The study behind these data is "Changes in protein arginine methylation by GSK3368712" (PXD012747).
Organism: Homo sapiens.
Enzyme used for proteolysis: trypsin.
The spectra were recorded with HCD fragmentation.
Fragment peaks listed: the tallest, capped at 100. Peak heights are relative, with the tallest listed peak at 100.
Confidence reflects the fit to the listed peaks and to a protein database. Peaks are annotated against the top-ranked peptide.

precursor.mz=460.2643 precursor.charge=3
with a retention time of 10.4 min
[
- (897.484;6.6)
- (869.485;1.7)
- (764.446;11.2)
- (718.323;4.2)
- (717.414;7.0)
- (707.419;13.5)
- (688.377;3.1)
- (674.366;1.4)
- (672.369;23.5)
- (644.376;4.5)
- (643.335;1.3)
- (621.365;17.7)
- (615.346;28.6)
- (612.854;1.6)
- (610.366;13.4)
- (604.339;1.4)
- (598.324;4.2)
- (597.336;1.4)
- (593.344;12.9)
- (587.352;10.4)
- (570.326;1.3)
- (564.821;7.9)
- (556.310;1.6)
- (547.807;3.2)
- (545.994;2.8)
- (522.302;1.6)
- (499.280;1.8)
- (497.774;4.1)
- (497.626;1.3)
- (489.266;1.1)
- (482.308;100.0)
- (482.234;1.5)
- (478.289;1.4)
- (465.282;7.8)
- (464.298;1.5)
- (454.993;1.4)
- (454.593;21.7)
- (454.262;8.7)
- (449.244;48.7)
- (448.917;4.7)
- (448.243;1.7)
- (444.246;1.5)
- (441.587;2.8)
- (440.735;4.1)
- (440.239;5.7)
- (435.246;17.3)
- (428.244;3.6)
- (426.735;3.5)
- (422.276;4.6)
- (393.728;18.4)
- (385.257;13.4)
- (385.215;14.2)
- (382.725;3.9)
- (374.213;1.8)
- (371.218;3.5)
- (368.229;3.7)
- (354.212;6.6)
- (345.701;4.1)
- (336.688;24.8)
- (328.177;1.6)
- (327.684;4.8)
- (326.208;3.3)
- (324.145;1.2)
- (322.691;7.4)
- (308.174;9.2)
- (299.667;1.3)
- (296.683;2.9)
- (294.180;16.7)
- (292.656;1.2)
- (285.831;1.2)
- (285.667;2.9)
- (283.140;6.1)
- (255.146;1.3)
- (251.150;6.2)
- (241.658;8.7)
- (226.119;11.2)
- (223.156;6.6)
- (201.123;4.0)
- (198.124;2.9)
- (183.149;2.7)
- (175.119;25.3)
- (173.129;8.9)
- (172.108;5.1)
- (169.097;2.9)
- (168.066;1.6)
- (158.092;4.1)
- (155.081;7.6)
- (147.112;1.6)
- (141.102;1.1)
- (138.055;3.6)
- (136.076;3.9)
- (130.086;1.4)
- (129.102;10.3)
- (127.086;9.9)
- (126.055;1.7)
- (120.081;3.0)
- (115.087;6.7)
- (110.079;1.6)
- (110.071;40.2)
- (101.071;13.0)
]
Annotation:
101.071 Imm-Q
110.071 Imm-H
127.086 int. GP-CO
155.081 int. GP
158.092 y1-NH3
175.119 y1
198.124 int. PQ-CO
223.156 a2
226.119 int. PQ
241.658 y4++
251.150 b2
283.140 int. GPQ
299.667 b5-NH3++
308.174 b5++
327.684 b6-H2O++
328.177 b6-NH3++
336.688 b6++
345.701 y6-NH3++
354.212 y6++
368.229 y3-NH3
374.213 y7-NH3++
382.725 y7++
385.215 b7++
385.257 y3
440.239 b8-H2O++
440.735 b8-NH3++
449.244 b8++
454.262 prec-H2O+++
454.593 prec-NH3+++
464.298 y4-H2O
465.282 y4-NH3
478.289 b4
482.308 y4
497.774 b9++
556.310 y10-NH3++
564.821 y10++
587.352 a5
593.344 y5-NH3
597.336 b5-H2O
598.324 b5-NH3
610.366 y5
612.854 y11-NH3++
615.346 b5
621.365 y11++
644.376 a6
672.369 b6
707.419 y6
764.446 y7
869.485 a8
897.484 b8
Leading candidate: HLR[+14.0157]GHGPQPPLR (0.99)
Modifications: methylation on R3
Elemental formula: C61H99N23O14
Calculated mass: 1377.7742 Da
Mass error: -2.3 ppm
Source protein: Zinc finger protein 579 (ZNF579, Q8NAF0)
Precursor neutral mass: 1377.771 Da